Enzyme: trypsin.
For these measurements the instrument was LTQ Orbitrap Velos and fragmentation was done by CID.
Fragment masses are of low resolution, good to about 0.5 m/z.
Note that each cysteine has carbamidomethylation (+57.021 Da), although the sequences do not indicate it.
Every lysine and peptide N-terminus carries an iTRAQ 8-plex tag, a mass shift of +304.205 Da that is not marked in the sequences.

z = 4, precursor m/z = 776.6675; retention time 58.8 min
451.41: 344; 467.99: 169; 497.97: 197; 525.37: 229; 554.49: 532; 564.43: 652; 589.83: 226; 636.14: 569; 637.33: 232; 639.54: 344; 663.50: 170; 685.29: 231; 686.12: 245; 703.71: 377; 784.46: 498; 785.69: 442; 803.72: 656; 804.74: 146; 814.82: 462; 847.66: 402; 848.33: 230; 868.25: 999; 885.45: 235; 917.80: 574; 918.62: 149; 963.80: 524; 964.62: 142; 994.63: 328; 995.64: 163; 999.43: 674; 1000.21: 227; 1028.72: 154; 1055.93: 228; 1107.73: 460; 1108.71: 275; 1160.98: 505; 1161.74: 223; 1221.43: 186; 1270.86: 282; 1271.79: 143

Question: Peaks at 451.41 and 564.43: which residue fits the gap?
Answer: Taking the difference yields 113.02, in agreement with leucine or isoleucine (L/I), residue mass 113.08.

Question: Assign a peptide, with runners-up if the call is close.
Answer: QM(+15.99)GFPLIYVEAEQVEDDRVLK
Conf.: confident

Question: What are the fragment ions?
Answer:
- 451.41: y1
- 564.43: y2
- 663.50: y3
- 467.99: y5(2+)
- 525.37: y6(2+)
- 589.83: y7(2+)
- 639.54: y8(2+)
- 703.71: y9(2+)
- 803.72: y11(2+)
- 868.25: y12(2+)
- 917.80: y13(2+)
- 999.43: y14(2+)
- 1055.93: y15(2+)
- 1160.98: y17(2+)
- 784.46: b4
- 994.63: b6
- 497.97: b6(2+)
- 1107.73: b7
- 963.80: b14(2+)
- 1221.43: b18(2+)
- 1270.86: b8 or b19(2+)
- 995.64: b6 isotope
- 1108.71: b7 isotope

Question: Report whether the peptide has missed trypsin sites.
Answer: 1 missed: after R18.

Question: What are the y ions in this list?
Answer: y1, y2, y3, y5, y6, y7, y8, y9, y11, y12, y13, y14, y15 and y17.